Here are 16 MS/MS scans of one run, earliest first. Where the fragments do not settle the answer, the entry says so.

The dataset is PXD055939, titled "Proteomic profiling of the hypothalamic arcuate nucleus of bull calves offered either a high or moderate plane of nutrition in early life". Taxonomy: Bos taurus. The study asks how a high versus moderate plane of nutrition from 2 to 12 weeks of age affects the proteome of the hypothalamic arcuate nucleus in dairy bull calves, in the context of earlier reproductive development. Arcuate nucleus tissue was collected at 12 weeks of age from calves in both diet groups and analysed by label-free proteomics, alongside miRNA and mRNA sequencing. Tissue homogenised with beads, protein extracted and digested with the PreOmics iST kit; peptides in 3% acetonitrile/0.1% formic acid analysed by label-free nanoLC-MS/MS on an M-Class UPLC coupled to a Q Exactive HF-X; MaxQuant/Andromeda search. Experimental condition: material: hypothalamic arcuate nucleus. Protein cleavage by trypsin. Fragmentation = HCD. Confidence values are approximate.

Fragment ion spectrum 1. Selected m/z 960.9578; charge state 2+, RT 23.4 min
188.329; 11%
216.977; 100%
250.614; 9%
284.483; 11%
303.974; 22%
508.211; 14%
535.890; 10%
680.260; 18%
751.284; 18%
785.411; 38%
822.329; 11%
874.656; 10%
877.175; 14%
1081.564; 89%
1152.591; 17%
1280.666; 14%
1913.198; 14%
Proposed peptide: EPQGNDGAAPGAAPASGPAASK
Reliability: 60%
Could also be: something unlisted (prob. 40%)
Peak labels:
m/z 1081.564: y13
m/z 785.411: y9
m/z 680.260: b7-18
m/z 1152.591: y14
m/z 508.211: b5-18
m/z 1280.666: y16
m/z 822.329: b9-18

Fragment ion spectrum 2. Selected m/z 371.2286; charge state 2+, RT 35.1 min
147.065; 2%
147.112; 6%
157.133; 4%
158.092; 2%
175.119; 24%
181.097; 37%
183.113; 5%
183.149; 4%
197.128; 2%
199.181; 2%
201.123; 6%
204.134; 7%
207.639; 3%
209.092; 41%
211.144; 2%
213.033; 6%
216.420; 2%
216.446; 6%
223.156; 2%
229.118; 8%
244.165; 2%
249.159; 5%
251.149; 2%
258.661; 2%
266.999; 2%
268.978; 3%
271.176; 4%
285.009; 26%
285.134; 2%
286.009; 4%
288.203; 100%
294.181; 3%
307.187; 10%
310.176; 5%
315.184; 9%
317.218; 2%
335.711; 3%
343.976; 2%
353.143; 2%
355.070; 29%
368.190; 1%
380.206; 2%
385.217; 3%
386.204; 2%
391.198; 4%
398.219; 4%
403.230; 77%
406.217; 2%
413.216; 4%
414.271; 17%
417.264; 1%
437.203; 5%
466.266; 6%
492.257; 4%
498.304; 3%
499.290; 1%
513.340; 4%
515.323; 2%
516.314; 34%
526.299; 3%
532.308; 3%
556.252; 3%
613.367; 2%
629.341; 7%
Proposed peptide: EVVPLGK
Reliability: 80%
Could also be: something unlisted (prob. 20%)
Peak labels:
m/z 414.271: y4
m/z 229.118: b2
m/z 204.134: y2
m/z 147.112: y1
m/z 201.123: a2
m/z 310.176: b3-18
m/z 513.340: y5
m/z 207.639: y4(2+)
m/z 317.218: y3

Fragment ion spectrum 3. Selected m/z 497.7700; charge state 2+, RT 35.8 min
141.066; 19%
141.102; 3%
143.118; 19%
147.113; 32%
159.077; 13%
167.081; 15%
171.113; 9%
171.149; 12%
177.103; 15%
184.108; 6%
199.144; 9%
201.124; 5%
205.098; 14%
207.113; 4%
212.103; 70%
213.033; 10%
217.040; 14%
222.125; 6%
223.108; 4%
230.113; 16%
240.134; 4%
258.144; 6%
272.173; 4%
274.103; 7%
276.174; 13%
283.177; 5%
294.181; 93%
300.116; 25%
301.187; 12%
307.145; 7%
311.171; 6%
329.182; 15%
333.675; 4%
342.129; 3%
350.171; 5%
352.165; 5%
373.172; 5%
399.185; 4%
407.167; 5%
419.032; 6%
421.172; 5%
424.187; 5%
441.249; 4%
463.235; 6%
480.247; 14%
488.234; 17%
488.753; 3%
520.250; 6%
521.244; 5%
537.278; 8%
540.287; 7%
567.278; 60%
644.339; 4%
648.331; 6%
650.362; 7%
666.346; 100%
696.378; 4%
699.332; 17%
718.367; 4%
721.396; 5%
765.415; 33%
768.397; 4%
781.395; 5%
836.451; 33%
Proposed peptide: no peptide assigned
Seems to contain ions of: GTAVVSGEFK [z=2] - y1 147.113, b2 159.077, b3 230.113, y2 294.181, b4 329.182, y4 480.247, y5 567.278, y6 666.346, y7 765.415, y8 836.451

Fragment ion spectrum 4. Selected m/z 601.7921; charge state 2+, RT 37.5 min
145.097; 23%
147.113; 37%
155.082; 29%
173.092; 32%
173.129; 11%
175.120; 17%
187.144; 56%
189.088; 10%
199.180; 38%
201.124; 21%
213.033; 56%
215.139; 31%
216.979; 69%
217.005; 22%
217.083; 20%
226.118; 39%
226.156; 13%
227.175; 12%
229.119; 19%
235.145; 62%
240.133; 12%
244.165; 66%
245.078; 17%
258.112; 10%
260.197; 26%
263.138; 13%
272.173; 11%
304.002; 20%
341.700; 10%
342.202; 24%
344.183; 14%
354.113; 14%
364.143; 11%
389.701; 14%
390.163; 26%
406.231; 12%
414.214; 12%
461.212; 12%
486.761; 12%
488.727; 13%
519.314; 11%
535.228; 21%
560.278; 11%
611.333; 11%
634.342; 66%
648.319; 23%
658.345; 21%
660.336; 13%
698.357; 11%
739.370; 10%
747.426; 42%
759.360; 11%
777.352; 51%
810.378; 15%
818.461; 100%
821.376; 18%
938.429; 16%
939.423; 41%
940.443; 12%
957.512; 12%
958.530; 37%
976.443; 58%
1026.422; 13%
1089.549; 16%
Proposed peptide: not identified

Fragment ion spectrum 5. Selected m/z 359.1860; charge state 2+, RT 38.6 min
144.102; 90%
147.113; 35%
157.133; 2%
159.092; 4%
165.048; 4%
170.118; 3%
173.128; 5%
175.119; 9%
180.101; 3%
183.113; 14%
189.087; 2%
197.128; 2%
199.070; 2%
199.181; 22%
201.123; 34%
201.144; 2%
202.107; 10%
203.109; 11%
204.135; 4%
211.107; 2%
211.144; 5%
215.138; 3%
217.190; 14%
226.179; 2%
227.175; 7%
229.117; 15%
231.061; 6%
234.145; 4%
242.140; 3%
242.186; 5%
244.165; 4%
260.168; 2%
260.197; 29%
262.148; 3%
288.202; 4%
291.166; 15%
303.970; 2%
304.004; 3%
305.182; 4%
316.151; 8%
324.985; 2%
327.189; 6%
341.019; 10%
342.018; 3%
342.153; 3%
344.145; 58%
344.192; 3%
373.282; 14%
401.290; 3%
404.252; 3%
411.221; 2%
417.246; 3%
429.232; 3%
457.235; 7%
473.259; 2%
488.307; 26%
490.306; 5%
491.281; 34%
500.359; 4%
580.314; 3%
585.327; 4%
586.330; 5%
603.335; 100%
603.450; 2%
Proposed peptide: no peptide assigned

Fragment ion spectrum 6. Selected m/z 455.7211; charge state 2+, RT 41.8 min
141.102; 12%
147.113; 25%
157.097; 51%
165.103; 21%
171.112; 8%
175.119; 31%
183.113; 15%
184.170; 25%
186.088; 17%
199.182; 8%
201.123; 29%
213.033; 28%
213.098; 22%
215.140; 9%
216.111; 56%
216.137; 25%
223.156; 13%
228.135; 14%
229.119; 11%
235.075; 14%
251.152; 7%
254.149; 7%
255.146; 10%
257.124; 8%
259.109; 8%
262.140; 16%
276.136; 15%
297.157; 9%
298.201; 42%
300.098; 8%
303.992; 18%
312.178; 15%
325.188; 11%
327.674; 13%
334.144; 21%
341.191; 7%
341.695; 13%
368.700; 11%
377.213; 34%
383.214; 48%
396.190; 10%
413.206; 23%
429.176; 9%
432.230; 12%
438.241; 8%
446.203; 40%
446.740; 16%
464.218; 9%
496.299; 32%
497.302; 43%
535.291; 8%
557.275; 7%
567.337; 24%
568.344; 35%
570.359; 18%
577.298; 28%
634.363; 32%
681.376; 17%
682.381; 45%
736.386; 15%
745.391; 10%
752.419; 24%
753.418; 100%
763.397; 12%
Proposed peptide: unknown

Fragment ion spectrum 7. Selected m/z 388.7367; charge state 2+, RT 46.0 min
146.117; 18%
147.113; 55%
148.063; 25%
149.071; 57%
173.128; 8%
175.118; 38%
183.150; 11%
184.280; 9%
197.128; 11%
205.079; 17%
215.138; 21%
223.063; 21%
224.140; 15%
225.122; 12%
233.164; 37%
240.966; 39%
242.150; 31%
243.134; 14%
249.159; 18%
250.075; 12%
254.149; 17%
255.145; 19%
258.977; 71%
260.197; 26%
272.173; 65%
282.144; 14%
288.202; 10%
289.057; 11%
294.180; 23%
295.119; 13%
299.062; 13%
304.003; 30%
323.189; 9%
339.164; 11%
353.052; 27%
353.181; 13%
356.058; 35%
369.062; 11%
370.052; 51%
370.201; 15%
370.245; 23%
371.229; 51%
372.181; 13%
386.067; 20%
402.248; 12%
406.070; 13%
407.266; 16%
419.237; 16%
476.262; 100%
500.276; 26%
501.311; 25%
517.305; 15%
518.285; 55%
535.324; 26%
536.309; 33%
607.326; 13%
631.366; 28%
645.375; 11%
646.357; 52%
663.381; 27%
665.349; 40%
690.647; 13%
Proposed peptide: IQGALFK
Reliability: 80%
Could also be: something unlisted (prob. 20%)
Peak labels:
m/z 147.113: y1
m/z 646.357: y6-17
m/z 242.150: b2
m/z 663.381: y6
m/z 535.324: y5
m/z 294.180: y2
m/z 407.266: y3
m/z 224.140: b2-18
m/z 282.144: b3-17
m/z 353.181: b4-17
m/z 225.122: b2-17

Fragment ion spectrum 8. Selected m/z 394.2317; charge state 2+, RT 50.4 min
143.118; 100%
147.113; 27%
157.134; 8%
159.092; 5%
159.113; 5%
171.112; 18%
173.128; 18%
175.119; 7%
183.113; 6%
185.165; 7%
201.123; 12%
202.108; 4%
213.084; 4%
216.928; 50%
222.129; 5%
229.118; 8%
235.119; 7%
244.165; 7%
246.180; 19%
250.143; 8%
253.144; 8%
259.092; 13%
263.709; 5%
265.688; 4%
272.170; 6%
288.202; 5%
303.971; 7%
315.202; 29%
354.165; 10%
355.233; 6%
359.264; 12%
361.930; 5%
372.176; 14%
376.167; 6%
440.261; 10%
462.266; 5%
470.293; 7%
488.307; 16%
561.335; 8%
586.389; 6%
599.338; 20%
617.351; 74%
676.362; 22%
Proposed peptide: GLEELVK
Reliability: 85%
Could also be: something unlisted (prob. 15%)
Backbone bonds with an ion: 5 of 6
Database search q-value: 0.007
Peak labels:
m/z 143.118: a2
m/z 617.351: y5
m/z 147.113: y1
m/z 599.338: y5-18
m/z 246.180: y2
m/z 171.112: b2
m/z 488.307: y4
m/z 372.176: int. LEE
m/z 259.092: int. EE
m/z 359.264: y3
m/z 354.165: int. LEE-18
m/z 470.293: y4-18

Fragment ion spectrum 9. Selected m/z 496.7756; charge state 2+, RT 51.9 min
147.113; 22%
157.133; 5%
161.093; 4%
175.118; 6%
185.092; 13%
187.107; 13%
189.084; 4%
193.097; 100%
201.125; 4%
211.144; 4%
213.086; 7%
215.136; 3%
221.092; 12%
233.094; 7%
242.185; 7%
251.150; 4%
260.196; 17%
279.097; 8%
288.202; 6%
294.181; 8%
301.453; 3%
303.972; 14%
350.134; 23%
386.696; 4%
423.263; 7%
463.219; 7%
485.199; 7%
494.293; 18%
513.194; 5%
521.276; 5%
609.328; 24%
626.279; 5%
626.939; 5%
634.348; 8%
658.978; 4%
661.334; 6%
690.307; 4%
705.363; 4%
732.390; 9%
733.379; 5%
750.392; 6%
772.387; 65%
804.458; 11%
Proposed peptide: TSGLITC[Carbamidomethyl]LK
Reliability: 75%
Could also be: something unlisted (prob. 25%)
Peak labels:
m/z 147.113: y1
m/z 260.196: y2
m/z 804.458: y7
m/z 634.348: y5
m/z 242.185: y2-18
m/z 521.276: y4
m/z 189.084: b2
m/z 161.093: a2

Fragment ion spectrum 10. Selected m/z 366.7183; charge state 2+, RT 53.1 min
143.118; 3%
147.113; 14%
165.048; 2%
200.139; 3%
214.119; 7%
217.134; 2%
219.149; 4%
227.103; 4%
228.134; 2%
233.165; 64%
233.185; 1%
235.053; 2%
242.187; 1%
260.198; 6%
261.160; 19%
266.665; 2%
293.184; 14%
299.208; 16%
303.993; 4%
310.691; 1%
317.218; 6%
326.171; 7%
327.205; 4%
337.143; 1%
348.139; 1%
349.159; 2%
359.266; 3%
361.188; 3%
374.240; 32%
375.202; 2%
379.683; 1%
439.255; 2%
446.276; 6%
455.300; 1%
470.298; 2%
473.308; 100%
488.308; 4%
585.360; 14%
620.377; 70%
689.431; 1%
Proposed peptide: unknown

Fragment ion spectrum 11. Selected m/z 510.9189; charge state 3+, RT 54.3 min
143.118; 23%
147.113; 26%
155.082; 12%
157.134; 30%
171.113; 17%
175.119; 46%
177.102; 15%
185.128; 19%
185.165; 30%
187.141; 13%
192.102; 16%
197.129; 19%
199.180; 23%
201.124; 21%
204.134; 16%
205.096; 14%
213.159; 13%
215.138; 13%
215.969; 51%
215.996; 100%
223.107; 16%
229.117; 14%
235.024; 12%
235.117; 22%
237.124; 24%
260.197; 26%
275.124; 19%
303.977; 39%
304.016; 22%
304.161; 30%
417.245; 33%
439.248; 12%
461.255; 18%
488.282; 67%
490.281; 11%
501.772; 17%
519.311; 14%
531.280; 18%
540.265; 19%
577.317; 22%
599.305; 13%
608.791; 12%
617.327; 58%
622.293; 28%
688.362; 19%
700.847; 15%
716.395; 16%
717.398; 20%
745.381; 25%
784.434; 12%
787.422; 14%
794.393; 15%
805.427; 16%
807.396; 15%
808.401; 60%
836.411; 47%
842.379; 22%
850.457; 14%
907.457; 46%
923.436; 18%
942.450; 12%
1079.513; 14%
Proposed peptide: unassigned
Seems to contain ions of: VGGHAAEYGAEALER [z=3] - y1 175.119, y2 304.161, y3 417.245, y4 488.282, y5 617.327, b7 622.293, y6 688.362, y7 745.381, b9 842.379

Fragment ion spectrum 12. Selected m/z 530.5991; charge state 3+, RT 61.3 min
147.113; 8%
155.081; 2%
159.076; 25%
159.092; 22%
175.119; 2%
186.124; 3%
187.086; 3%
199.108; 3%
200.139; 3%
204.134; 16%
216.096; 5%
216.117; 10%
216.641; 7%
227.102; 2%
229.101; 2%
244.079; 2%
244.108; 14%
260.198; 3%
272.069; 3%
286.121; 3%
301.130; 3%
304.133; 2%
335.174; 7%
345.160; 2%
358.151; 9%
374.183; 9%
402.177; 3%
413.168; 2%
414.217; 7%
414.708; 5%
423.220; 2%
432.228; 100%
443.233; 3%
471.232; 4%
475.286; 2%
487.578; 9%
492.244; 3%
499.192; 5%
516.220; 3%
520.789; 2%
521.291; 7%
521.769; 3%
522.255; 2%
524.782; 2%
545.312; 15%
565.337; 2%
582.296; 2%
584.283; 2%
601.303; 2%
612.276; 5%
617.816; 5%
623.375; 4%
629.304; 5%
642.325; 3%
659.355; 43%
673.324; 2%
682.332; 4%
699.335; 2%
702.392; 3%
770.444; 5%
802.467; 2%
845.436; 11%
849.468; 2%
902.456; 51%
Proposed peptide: none found

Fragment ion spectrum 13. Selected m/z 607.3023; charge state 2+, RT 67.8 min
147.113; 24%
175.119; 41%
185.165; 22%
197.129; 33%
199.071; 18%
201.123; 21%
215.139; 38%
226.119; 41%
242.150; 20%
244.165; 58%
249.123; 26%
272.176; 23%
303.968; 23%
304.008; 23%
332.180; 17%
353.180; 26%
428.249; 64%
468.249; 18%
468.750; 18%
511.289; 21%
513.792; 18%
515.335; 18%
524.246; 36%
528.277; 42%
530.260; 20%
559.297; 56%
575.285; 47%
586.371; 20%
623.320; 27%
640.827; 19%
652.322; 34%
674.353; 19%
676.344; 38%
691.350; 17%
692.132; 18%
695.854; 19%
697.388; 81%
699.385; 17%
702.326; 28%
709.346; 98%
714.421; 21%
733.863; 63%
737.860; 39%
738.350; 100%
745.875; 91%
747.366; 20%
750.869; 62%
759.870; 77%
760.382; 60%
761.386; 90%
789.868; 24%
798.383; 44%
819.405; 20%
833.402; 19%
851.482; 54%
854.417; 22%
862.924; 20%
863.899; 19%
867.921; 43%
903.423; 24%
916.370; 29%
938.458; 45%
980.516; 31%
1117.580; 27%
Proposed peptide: not identified

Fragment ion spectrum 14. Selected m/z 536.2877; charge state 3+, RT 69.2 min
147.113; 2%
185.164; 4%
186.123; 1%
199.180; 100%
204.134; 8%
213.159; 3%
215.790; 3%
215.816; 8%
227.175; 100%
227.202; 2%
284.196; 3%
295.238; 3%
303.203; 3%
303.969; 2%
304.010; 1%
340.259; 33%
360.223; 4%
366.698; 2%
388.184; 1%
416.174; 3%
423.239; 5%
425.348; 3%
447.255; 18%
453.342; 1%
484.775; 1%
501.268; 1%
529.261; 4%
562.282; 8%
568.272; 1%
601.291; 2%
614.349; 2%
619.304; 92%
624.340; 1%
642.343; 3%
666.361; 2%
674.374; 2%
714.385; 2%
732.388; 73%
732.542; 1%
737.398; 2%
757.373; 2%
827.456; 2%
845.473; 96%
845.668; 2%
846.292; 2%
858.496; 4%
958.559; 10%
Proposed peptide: none found

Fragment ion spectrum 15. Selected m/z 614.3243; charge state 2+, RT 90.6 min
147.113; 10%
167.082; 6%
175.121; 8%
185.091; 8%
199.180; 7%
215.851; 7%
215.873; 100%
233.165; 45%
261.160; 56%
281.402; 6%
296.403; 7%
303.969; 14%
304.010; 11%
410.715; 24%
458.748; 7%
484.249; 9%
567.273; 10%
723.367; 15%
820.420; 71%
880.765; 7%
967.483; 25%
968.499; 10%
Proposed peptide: IFFPGVSEFGK
Reliability: 90%
Backbone bonds with an ion: 5 of 10
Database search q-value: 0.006
Peak labels:
m/z 820.420: y8
m/z 261.160: b2
m/z 233.165: a2
m/z 967.483: y9
m/z 410.715: y8(2+)
m/z 723.367: y7
m/z 567.273: y5
m/z 147.113: y1
m/z 484.249: y9(2+)

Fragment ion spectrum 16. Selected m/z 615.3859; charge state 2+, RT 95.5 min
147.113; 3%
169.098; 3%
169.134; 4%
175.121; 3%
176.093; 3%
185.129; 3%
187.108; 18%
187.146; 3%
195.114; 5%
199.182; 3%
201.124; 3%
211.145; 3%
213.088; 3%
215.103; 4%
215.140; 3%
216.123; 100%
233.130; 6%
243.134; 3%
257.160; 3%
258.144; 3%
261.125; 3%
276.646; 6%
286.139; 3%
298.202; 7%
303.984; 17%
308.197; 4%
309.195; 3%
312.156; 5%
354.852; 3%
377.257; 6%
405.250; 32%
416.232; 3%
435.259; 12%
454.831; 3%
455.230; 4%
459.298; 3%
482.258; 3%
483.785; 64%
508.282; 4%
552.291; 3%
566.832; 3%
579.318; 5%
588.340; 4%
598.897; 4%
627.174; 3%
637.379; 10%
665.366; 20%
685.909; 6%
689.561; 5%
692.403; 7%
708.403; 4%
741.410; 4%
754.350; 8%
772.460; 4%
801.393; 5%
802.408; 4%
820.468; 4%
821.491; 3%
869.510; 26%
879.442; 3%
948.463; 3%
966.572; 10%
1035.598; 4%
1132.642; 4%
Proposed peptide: no confident match